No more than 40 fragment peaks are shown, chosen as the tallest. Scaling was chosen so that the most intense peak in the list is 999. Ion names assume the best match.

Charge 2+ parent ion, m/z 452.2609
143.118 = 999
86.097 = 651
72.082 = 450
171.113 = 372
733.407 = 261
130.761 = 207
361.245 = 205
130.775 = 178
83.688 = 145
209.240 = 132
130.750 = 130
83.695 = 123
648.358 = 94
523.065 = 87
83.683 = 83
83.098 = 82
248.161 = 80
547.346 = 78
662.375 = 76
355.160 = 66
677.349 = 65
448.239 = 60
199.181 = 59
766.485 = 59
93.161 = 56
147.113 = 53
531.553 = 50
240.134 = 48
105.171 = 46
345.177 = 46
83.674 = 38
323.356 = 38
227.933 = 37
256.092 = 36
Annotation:
72.082 immonium V
86.097 immonium L/I
143.118 a2
147.113 y1
171.113 b2
248.161 y2
361.245 y3
547.346 y5
662.375 y6
733.407 y7
Peptide candidates: {"AVADSVLTK": "98%"}
Mods: none
Chemical formula: C39H70N10O14
Backbone bonds with an ion: 6 of 8
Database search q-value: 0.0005
From protein: E3 ubiquitin-protein ligase RNF213 (RNF213, Q63HN8)
Residues: 1083-1091
Organism: Homo sapiens
Precursor neutral mass: 902.507 Da

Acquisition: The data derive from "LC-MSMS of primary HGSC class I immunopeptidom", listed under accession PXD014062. Sample origin: Homo sapiens. Sample details: material: ovarian tumor tissue; clinical group: high-grade serous ovarian carcinoma; extract: MHC class I immunoprecipitated peptides (W6/32). The peptides were analyzed without enzymatic digestion. The measurements were made on Q Exactive HF.